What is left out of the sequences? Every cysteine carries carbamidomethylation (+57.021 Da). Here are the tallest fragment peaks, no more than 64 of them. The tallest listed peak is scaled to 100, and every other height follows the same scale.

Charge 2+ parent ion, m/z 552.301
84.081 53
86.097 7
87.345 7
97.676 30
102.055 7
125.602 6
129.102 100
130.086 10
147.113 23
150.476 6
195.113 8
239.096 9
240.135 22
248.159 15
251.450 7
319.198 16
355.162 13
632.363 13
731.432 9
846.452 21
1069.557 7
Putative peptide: EKDVEALATK (prob. 99%)
Modifications: none | Chemical formula: C47H82N12O18 | Explained intensity: 79% | Cleavages seen: 6 of 9 | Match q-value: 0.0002 | Source protein: Translation initiation factor IF-2, putative (LtaPh_2414400, A0A640KGY4)
Peak identities:
129.102	y(1)-H2O
84.081	imm. K-NH3
147.113	y(1)
240.135	b(2)-H2O
846.452	y(8)
319.198	y(3)
248.159	y(2)
632.363	y(6)
355.162	b(3)-H2O
130.086	y(1)-NH3
731.432	y(7)
102.055	a(1)
86.097	imm. L/I

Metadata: Species in the dataset: Leishmania tarentolae and Trypanosoma cruzi cruzi. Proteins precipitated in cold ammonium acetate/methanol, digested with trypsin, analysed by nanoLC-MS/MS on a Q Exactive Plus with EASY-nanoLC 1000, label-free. Cleavage enzyme: trypsin. Ion dissociation was performed by HCD.